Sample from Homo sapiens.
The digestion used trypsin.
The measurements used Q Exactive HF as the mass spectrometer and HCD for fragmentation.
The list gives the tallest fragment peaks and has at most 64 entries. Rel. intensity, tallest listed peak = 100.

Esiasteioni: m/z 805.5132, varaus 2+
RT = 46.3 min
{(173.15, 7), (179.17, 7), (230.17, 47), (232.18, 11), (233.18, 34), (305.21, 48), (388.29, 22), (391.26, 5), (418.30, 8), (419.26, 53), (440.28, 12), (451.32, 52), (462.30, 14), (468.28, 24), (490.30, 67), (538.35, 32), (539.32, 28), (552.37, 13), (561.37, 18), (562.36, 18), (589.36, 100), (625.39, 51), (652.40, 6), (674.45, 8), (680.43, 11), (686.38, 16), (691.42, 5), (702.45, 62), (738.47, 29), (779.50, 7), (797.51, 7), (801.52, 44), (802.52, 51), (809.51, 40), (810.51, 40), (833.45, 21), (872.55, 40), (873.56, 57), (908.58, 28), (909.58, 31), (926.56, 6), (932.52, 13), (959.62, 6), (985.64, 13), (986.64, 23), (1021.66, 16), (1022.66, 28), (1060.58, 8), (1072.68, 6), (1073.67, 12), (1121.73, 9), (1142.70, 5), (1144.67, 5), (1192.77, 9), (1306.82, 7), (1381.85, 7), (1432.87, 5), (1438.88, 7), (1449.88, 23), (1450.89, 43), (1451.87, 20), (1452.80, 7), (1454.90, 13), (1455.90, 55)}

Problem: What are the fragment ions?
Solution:
ion	m/z
y1 +K[TMTpro]	451.32
y2 +S	538.35
y3 +S	625.39
y4 +L	738.47
y5 +A	809.51
y6 +V	908.58
y7 +I	1021.66
b1 +[TMTpro]-N	419.26
b2 +A	490.30
b3 +V	589.36
b4 +I	702.45
b5 +V	801.52
b6 +A	872.55
b7 +L	985.64
b8 +S	1072.68
a1	391.26
a2	462.30
a3	561.37
a4	674.45
intact tag	305.21
y5+i	810.51
y6+i	909.58

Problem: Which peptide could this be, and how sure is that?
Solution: [TMTpro]-NAVIVALSSK[TMTpro] (prob. 0.99)

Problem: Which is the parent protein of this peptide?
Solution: Ubiquitin-conjugating enzyme E2 K (UBE2K, P61086), residues 177 to 186.

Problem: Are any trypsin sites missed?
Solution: No, none.

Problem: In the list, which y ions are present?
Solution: y1, y2, y3, y4, y5, y6 and y7.